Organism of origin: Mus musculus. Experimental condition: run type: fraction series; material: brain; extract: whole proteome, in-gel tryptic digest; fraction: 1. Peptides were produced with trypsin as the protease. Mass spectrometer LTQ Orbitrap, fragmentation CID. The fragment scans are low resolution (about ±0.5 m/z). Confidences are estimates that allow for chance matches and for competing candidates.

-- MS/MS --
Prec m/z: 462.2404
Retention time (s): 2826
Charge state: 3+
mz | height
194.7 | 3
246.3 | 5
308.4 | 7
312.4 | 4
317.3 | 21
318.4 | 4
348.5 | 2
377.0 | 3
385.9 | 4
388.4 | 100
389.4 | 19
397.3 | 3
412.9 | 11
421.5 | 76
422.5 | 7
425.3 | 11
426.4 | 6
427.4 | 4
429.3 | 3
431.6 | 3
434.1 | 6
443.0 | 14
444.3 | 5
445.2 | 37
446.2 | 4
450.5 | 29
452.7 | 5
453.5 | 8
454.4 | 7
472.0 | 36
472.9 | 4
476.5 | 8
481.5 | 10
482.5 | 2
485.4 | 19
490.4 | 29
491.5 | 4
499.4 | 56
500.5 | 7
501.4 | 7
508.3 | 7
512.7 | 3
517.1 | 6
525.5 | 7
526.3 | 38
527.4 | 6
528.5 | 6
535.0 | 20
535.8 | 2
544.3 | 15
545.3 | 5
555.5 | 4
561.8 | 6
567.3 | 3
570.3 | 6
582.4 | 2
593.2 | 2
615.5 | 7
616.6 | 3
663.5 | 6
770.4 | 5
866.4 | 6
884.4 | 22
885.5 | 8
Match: EAELTPENIAAAR - 0.99
Mods: none
Theoretical neutral mass: 1383.6994 Da
Precursor error: -0.0 ppm
Explained intensity: 61%
Cleavages seen: 7 of 12
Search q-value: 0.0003
Protein match: Microtubule-associated protein 1A (Map1a, Q9QYR6)
Residues: 629-641
Order not fixed by the main ion series: E1-L4, P6-E7, A12-R13
Peak identities: y2 (246.3), y3 (317.3), y4 (388.4), y5 (501.4), y6 (615.5), y6^2 (308.4), y8^2 (421.5), y9^2 (472.0), b5 (544.3), b7 (770.4), b8 (884.4), b8^2 (443.0), b9^2 (499.4), b10^2 (535.0), b11^2 (570.3), b4-18 (425.3), b8-18 (866.4), b9-18^2 (490.4), y4+i (389.4), b5+i (545.3), y6+i (616.6), b8+i (885.5)